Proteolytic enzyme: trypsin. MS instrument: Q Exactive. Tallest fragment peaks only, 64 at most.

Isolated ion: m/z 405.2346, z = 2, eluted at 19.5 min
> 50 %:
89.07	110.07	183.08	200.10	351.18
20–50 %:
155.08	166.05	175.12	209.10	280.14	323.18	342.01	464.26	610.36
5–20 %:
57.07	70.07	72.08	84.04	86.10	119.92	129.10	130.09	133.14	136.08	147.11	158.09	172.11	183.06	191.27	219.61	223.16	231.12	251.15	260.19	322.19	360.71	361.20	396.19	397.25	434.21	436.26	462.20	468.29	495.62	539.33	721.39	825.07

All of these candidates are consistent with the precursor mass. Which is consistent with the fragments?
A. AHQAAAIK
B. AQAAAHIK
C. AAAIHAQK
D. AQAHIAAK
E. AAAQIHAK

B: AQAAAHIK.

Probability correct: 99%
Marked peaks: {"84.04": "Q-NH3 immonium", "86.10": "L/I immonium", "110.07": "H immonium", "129.10": "y1-H2O", "130.09": "y1-NH3", "147.11": "y1", "172.11": "a2", "183.08": "b2-NH3", "200.10": "b2", "260.19": "y2", "280.14": "AAH internal", "322.19": "AHI internal", "351.18": "AAAH internal", "361.20": "y7-NH3²⁺", "396.19": "b5-NH3", "397.25": "y3", "468.29": "y4", "539.33": "y5", "610.36": "y6", "721.39": "y7-NH3"}